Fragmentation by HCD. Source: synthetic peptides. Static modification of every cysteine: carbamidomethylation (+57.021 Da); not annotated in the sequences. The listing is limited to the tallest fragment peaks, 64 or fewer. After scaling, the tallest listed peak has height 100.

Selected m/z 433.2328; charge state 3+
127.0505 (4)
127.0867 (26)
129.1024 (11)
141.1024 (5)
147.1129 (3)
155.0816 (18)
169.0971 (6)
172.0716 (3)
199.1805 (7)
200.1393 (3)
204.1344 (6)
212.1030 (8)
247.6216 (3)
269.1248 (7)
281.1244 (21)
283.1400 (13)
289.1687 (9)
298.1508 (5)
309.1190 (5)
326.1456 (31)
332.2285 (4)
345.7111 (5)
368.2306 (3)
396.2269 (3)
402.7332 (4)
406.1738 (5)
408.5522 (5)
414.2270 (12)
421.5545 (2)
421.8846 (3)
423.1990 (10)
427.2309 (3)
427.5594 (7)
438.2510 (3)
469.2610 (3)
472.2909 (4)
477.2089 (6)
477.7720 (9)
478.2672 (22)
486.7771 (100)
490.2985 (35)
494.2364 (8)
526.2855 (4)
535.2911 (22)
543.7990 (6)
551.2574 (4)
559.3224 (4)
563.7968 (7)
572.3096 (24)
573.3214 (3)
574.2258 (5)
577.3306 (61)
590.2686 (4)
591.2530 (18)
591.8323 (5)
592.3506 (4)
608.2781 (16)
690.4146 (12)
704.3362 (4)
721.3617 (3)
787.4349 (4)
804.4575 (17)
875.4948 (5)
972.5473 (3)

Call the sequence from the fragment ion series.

Precursor (3+) at m/z 433.2328: neutral mass 1296.677 Da.

With water plus a proton (19.018) as the starting point, the y ladder from the C-terminus reads:
y1 147.1129: +128.0951 = K
y2 204.1344: +57.0215 = G
y3 332.2285: +128.0941 = K
y5 490.2985: +158.0700 = tentatively A + S, or G + T, order unknown
y6 577.3306: +87.0321 = S
y7 690.4146: +113.0840 = L/I
y8 804.4575: +114.0429 = N
y9 875.4948: +71.0373 = A
y10 972.5473: +97.0525 = P
Last y ion to whole peptide (MH+): 325.14 = residues not identified by this step

b ladder, starting at 1.007 for a proton, read from the N-terminus:
b2 155.0816: +154.0743 = tentatively G + P, order unknown
b3 212.1030: +57.0214 = G
b4 326.1456: +114.0426 = N
b5 423.1990: +97.0534 = P
b6 494.2364: +71.0374 = A
b7 608.2781: +114.0417 = N
b8 721.3617: +113.0836 = L/I

These singly charged ions give only part of the sequence: [154.0743]GNPANLS[158.0700]KGK. L is written for L/I.

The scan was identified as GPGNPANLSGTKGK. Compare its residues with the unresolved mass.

Gap 154.0743 -> GP (154.074)
Gap 158.0700 -> GT (158.069)
Whole peptide: calculated 1296.679 Da, measured 1296.677.

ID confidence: high, 98%
Assigned peaks:
127.0867  a2
129.1024  y1-H2O
141.1024  int(PA-CO)
147.1129  y1
155.0816  b2
169.0971  int(PA)
172.0716  int(GN)
204.1344  y2
212.1030  b3
269.1248  int(PGN)
283.1400  int(NPA)
289.1687  y6^2
298.1508  a4
309.1190  b4-NH3
326.1456  b4
332.2285  y3
345.7111  y7^2
396.2269  int(PANL)
402.7332  y8^2
406.1738  b5-NH3
414.2270  y13^3
423.1990  b5
427.2309  parent-H2O^3
427.5594  parent-NH3^3
438.2510  y9^2
472.2909  y5-H2O
477.2089  b6-NH3
477.7720  y10-H2O^2
478.2672  y10-NH3^2
486.7771  y10^2
490.2985  y5
494.2364  b6
535.2911  y11-NH3^2
543.7990  y11^2
551.2574  int(PGNPAN)
559.3224  y6-H2O
563.7968  y12-NH3^2
572.3096  y12^2
577.3306  y6
590.2686  b7-H2O
591.2530  b7-NH3
608.2781  b7
690.4146  y7
704.3362  b8-NH3
721.3617  b8
787.4349  y8-NH3
804.4575  y8
875.4948  y9
972.5473  y10